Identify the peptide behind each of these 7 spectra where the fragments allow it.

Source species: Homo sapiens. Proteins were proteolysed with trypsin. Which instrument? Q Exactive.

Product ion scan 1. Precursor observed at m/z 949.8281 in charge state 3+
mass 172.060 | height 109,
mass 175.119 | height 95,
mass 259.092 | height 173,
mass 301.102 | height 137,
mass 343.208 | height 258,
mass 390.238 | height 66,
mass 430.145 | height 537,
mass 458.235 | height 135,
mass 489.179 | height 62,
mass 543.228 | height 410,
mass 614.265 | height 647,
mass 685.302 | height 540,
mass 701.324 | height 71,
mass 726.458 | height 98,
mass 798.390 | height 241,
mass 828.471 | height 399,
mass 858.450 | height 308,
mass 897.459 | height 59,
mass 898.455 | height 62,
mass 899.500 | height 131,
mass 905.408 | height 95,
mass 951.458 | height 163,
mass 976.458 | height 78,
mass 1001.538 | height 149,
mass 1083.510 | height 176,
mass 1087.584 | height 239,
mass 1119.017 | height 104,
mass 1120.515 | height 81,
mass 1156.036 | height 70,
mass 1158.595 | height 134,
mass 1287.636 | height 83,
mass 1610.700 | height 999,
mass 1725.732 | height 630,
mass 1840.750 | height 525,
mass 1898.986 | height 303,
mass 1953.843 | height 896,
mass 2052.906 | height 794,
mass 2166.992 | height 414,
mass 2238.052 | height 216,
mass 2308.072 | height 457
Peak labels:
175.119	y1
828.471	y7
899.500	y8
1087.584	y10
898.455	y16++
858.450	b8
1287.636	b24++
Proposed peptide: RPLGN(deam)FTAPPTYTETLSTAPLASWVR (confidence 40%); alternatively none of these (confidence 60%)

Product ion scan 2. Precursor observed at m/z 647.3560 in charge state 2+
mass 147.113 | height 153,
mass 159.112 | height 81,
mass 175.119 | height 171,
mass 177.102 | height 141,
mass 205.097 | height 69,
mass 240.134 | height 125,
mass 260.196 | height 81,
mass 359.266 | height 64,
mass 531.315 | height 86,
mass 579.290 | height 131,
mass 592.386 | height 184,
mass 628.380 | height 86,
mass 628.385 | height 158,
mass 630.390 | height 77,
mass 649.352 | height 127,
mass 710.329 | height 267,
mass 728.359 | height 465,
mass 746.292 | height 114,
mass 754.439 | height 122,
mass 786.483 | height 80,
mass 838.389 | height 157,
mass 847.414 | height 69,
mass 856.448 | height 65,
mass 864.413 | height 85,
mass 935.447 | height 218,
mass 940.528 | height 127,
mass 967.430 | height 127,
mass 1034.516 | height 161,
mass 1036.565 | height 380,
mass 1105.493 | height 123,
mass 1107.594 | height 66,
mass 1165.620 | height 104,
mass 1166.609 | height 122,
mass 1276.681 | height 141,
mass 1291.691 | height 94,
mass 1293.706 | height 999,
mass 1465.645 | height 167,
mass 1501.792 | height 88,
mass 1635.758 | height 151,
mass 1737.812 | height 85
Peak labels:
147.113	y1
260.196	y2
359.266	y3
531.315	y5
630.390	y6
786.483	y7
1036.565	y9
1165.620	y10
935.447	b8
1034.516	b9
240.134	b2-H2O
1293.706	precursor
Proposed peptide: KESYK(fo)VGDVLK (confidence 85%); alternatively none of these (confidence 15%)
Formula: C58H96N14O19 | Intensity explained: 40% | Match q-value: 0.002

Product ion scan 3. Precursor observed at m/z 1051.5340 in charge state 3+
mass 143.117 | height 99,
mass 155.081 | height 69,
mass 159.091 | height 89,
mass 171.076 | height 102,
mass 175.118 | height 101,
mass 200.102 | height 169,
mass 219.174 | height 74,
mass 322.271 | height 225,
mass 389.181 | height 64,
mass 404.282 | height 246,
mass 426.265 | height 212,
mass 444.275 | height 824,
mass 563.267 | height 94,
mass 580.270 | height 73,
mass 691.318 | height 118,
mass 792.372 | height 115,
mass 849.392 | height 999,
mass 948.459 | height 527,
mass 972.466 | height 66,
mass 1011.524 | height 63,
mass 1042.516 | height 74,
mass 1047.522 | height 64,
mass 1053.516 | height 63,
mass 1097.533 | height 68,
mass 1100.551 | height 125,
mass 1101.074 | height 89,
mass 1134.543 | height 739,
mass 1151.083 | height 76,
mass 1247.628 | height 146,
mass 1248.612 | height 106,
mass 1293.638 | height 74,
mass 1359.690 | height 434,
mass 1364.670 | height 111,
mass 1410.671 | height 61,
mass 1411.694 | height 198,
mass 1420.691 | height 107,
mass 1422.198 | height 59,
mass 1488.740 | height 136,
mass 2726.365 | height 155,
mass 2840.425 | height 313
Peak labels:
563.267	y5
691.318	y7
792.372	y8
849.392	y9
948.459	y10
1134.543	y11
1247.628	y12
1410.671	y13
2726.365	y26
2840.425	y27
1420.691	y27++
200.102	b3
1411.694	y27-H2O++
159.091	imm. W
Proposed peptide: AGALNSNDAFVLK(me)TPSAAYLWVGTGASEAEK (confidence 25%); alternatively AGALNSND(me)AFVLKTPSAAYLWVGTGASEAEK (confidence 5%); alternatively none of these (confidence 70%)
Same sequence; the site is what is uncertain.

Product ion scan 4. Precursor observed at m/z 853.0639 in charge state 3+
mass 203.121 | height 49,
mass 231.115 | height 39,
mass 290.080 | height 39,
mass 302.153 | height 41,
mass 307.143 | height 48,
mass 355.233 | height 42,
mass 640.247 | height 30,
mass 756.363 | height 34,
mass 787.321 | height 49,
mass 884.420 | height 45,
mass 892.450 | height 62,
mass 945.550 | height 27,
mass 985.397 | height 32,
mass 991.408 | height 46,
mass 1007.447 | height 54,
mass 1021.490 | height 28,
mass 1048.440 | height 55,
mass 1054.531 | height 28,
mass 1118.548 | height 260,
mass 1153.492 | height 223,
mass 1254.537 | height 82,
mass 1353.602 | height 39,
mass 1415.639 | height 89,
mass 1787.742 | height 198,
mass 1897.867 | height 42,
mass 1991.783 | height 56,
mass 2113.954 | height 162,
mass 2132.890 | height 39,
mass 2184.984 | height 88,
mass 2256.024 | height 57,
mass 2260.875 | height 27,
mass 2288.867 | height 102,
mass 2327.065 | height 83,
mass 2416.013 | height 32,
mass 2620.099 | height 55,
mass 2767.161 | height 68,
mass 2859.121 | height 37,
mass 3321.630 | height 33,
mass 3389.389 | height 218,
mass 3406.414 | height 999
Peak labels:
756.363	y7
884.420	y8
1054.531	y10
1897.867	y18
2113.954	y20
2184.984	y21
2256.024	y22
2327.065	y23
231.115	b2
302.153	b3
203.121	a2
Proposed peptide: MVAAATN(deam)NLC(cam)EAANAAVQGHASQEK (confidence 55%); alternatively MVAAATNN(deam)LC(cam)EAANAAVQGHASQEK (confidence 20%); alternatively MVAAATNNLC(cam)EAAN(deam)AAVQGHASQEK (confidence 10%); alternatively none of these (confidence 15%)
Same sequence; the site is what is uncertain.

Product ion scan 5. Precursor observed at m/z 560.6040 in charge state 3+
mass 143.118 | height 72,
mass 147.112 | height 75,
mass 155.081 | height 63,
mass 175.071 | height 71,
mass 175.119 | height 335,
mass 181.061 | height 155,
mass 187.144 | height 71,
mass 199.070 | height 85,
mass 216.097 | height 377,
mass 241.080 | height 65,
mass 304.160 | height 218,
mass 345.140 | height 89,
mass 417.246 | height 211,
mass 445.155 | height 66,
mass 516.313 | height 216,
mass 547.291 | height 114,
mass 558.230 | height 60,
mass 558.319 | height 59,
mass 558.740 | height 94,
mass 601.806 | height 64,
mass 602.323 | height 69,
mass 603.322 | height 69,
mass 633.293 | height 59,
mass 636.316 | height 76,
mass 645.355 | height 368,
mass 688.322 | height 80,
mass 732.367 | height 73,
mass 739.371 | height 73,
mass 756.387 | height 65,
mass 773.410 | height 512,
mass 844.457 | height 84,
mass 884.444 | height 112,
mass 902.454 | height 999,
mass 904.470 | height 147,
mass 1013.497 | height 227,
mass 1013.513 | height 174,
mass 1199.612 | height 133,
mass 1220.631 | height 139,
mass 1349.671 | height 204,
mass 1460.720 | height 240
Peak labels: none made
Proposed peptide: unidentified

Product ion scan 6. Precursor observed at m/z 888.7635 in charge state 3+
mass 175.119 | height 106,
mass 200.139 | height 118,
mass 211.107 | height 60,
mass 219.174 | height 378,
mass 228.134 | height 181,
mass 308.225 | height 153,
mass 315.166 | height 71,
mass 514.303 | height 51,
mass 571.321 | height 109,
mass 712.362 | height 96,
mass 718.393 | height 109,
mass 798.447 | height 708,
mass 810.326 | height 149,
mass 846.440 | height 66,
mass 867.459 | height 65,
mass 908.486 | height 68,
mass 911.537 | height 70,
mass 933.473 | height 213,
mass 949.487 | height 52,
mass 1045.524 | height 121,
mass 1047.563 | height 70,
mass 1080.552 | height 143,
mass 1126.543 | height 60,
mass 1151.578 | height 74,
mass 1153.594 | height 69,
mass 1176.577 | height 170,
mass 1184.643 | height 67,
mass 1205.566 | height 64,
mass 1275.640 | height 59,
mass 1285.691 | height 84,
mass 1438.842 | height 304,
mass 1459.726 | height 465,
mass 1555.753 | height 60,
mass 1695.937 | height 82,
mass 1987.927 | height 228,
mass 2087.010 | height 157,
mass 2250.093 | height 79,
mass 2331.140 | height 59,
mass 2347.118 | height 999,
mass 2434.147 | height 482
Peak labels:
175.119	y1
1045.524	y8
1176.577	y9
1275.640	y10
1459.726	y12
810.326	b7
1205.566	b11
798.447	y6-NH3
712.362	b7-H3PO4
908.486	b9-H3PO4
Proposed peptide: KQSS(ph)EGIPVAQPSVMDDIEVWLR (confidence 45%); alternatively KQS(ph)SEGIPVAQPSVMDDIEVWLR (confidence 40%); alternatively none of these (confidence 15%)
Same sequence; the site is what is uncertain.

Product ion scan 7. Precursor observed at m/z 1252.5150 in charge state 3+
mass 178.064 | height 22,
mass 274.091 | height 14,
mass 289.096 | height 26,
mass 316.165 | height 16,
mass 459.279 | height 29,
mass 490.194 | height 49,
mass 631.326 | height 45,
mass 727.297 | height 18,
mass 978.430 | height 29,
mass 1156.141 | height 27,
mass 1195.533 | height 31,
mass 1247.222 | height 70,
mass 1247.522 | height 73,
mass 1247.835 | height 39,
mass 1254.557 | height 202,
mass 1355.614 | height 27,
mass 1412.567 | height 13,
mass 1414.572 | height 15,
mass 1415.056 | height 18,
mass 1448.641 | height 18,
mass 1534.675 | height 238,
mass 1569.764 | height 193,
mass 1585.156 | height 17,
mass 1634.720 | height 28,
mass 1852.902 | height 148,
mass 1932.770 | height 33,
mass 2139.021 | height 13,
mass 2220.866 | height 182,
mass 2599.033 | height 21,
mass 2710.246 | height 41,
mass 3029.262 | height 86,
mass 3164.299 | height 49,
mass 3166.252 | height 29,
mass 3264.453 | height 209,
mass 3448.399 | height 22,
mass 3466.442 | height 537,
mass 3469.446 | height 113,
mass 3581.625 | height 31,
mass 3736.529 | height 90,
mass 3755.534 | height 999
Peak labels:
978.430	y8
1534.675	y14
1414.572	y25++
3466.442	y31
289.096	b2
727.297	b6
2220.866	b19
316.165	y3-NH3
Proposed peptide: C(cam)QPGFHSLTEAGC(cam)RPC(cam)SC(cam)DPSGSIDEC(cam)NIETGR via the M+1 peak (confidence 40%); alternatively none of these (confidence 60%)